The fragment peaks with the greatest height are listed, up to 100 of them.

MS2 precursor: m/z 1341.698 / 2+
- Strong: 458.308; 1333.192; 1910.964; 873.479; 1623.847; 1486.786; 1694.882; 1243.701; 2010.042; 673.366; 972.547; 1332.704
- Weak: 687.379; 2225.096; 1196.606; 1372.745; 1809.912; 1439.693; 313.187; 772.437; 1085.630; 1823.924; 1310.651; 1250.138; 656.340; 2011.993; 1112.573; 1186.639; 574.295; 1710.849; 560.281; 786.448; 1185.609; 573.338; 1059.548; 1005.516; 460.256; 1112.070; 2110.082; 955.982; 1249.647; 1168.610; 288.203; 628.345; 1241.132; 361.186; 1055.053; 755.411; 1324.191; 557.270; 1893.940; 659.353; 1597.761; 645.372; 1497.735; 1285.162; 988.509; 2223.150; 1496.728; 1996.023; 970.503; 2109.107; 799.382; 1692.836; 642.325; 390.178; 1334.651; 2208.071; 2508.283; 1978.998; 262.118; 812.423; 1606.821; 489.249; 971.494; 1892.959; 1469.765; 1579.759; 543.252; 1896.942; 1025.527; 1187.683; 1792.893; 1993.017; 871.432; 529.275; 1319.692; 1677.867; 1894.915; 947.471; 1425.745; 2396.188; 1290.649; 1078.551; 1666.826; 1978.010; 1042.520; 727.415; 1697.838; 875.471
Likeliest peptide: IAQFNVVSEAHNEGTIVSVNDGIIR
Match confidence: 99%
Modifications: none; Theoretical neutral mass: 2681.3773 Da; Backbone bonds with an ion: 23 of 24; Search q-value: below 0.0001; Source protein: ATP synthase subunit alpha (atpA, Q7NA92); Protein positions: 16-40; Measured neutral mass: 2681.381 Da; Stretches of unproven order: G22-I23
Peak identities: int. FN at 262.118, y2 at 288.203, b3 at 313.187, int. FNV at 361.186, int. QFN at 390.178, y4 at 458.308, b4 at 460.256, int. QFNV at 489.249, b5-17 at 557.270, y5 at 573.338, b5 at 574.295, a6 at 645.372, b6-17 at 656.340, b6 at 673.366, y6 at 687.379, b7-17 at 755.411, b7 at 772.437, y7 at 786.448, b15(2+) at 799.382, y15(2+) at 812.423, y8 at 873.479, y18-17(2+) at 947.471, y18(2+) at 955.982, b9-18 at 970.503, b9-17 at 971.494, y9 at 972.547, b9 at 988.509, y19(2+) at 1005.516, b10-17 at 1042.520, y20(2+) at 1055.053, b10 at 1059.548, y10 at 1085.630, y21(2+) at 1112.070, y21(2+) isotope at 1112.573, a11 at 1168.610, y22(2+) at 1185.609, b11 at 1196.606, y23-17(2+) at 1241.132, y12 at 1243.701, y23(2+) at 1249.647, y23(2+) isotope at 1250.138, y24(2+) at 1285.162, b12 at 1310.651, parent-18(2+) at 1332.704, parent-17(2+) at 1333.192, y13 at 1372.745, b13 at 1439.693, y14-17 at 1469.765, y14 at 1486.786, b14 at 1496.728, b14 isotope at 1497.735, b15-18 at 1579.759, b15 at 1597.761, y15-17 at 1606.821, y15 at 1623.847, y16-17 at 1677.867, b16-18 at 1692.836, y16 at 1694.882, b16 at 1710.849, b17-17 at 1792.893, b17 at 1809.912, y17 at 1823.924, y18-18 at 1892.959, y18-17 at 1893.940, y18-17 isotope at 1894.915, b18 at 1896.942, y18 at 1910.964, b19-18 at 1978.010, b19-17 at 1978.998, y19-17 at 1993.017, b19 at 1996.023, y19 at 2010.042, y20 at 2109.107, y20 isotope at 2110.082, b21-17 at 2208.071, y21 at 2223.150, b21 at 2225.096, b24 at 2508.283

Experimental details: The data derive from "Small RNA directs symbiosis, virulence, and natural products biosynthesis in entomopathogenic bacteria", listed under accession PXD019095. The analysed material came from Photorhabdus laumondii. Digestion was done with trypsin. Acquisition instrument: Q Exactive.